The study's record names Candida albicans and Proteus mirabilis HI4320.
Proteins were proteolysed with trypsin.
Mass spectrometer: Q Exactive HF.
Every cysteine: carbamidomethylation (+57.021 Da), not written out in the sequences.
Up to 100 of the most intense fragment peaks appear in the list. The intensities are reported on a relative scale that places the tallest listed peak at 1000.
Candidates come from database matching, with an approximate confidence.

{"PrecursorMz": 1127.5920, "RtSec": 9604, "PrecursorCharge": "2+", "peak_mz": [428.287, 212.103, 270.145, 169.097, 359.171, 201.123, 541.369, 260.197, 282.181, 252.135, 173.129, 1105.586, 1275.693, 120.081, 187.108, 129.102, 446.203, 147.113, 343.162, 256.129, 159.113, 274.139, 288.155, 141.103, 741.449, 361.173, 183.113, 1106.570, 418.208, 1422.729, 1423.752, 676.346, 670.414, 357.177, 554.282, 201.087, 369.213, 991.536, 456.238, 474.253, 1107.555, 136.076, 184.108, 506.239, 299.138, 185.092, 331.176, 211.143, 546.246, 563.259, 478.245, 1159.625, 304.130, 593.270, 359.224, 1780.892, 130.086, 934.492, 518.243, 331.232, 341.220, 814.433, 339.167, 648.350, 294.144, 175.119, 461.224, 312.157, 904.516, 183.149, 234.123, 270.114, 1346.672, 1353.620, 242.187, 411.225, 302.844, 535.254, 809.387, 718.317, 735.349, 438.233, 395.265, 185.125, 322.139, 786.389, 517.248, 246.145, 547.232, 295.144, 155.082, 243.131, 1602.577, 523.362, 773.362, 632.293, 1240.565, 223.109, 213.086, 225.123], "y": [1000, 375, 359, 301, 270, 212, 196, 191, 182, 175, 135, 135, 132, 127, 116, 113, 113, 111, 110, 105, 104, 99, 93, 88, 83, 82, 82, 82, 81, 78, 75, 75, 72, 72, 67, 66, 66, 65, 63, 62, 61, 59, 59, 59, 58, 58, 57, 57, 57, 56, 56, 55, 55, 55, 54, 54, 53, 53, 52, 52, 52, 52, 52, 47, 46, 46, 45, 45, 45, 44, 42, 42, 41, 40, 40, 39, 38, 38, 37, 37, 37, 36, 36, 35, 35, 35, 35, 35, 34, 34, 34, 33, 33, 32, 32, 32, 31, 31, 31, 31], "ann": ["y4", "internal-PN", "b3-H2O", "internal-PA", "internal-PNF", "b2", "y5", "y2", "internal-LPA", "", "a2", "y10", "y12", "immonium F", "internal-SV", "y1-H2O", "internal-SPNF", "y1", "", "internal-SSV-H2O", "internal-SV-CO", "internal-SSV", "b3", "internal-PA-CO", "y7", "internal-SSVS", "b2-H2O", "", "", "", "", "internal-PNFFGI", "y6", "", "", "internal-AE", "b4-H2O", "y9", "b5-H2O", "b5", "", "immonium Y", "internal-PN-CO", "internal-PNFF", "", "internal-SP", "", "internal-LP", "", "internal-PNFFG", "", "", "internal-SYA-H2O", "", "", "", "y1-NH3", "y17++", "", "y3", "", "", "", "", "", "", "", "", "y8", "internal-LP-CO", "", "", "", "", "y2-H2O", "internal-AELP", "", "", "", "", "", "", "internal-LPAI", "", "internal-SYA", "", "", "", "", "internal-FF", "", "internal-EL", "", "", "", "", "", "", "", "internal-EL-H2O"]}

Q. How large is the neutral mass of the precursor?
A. Taking the proton mass 1.00728 off the m/z and then multiplying by 2 gives 2253.169 Da.

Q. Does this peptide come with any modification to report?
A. No, none.

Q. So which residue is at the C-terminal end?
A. It is lysine (K).

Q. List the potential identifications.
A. LSSVSPNFFGINSYAELPAIK
ID confidence: firm

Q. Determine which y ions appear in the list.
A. y1, y2, y3, y4, y5, y6, y7, y8, y9, y10, y12 and y17.

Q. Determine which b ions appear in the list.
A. b2, b3 and b5.

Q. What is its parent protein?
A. Type VI secretion system contractile sheath large subunit (PMI0748, B4ET60, Proteus mirabilis), residues 197 to 217.

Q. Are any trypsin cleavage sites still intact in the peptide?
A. Missed cleavages: none.